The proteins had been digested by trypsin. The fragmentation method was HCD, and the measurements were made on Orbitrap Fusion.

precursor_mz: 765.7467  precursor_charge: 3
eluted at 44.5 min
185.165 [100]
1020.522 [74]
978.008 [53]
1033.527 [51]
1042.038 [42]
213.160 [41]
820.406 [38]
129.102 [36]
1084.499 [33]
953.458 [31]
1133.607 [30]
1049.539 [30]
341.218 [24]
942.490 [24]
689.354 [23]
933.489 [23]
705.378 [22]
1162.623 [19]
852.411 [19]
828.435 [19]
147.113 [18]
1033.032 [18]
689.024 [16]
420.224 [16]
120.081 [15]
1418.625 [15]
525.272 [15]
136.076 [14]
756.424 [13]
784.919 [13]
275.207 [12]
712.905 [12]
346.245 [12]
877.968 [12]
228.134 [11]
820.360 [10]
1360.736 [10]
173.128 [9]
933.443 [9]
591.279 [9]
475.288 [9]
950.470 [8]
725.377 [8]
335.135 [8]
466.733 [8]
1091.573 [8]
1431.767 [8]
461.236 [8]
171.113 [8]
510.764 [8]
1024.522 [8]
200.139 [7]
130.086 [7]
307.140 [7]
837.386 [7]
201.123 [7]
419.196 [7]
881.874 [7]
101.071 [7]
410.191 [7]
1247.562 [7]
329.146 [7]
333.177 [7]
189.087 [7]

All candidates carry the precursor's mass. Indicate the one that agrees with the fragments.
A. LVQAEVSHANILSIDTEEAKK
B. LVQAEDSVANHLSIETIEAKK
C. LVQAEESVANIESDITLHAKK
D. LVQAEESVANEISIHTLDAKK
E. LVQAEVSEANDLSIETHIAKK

Answer: A
The number of matched b and y ions is 24 for A, 11 for B, 10 for C, 10 for D and 12 for E.

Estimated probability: 99%
Ion assignments: y1+ (147.113), y2+ (275.207), y3+ (346.245), y4+ (475.288), y6+ (705.378), y7+ (820.406), y8+ (933.489), y9+ (1020.522), y9++ (510.764), y10+ (1133.607), y12+ (1360.736), y13+ (1431.767), y14++ (784.919), y15++ (828.435), y16++ (877.968), y17++ (942.490), y18++ (978.008), y19++ (1042.038), y20++ (1091.573), b2+ (213.160), b3+ (341.218), b10+ (1049.539), b10++ (525.272), b11+ (1162.623), y1-H2O+ (129.102), y1-NH3+ (130.086), y19-H2O++ (1033.032), y19-NH3++ (1033.527), a2+ (185.165), internal-LS-CO (173.128), internal-AK (200.139), internal-LS (201.123), internal-QAE (329.146), imm. Q (101.071)
Looks chimeric with: IGGGYMTYEVQADK, 2+, precursor 766.36. Ions: b2+ (171.113), b3+ (228.134), y3+ (333.177), y4+ (461.236), y7+ (852.411), y8+ (953.458), y9+ (1084.499), y10+ (1247.562), y13+ (1418.625)